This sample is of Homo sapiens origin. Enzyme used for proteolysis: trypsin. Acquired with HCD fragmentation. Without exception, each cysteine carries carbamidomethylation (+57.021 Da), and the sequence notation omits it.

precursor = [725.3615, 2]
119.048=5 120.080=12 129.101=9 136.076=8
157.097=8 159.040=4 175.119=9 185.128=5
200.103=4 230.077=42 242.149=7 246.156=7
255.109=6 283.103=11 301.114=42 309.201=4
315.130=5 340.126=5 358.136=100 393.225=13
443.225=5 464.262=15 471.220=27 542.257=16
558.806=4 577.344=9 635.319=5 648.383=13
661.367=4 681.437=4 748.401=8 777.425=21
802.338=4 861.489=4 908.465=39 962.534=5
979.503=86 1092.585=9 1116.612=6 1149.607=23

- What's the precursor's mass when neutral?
  Mass (neutral) 1448.708 Da, computed as (m/z − 1.00728) × 2.

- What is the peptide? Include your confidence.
  1. [+43.0058]-DAAGIAMEAIAFAR - 99%

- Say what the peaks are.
  b4+	358.136
y9+	979.503
b3+	301.114
b2+	230.077
y8+	908.465
b5+	471.220
y11+	1149.607
y7+	777.425
b6+	542.257
y4+	464.262
y6+	648.383
y3+	393.225
immonium F	120.080
b3-H2O+	283.103
y1+	175.119
y5+	577.344
y10+	1092.585
y2+	246.156
internal AGI	242.149
b4-H2O+	340.126
a5+	443.225
internal IA	185.128
b1+	159.040
b8+	802.338
internal AAG	200.103

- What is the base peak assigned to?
  Peak m/z 358.136 -> b4+: the first 4 residues (DAAG), charge 1+.

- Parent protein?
  Signal recognition particle receptor subunit alpha (SRPRA, P08240), residues 497 to 510.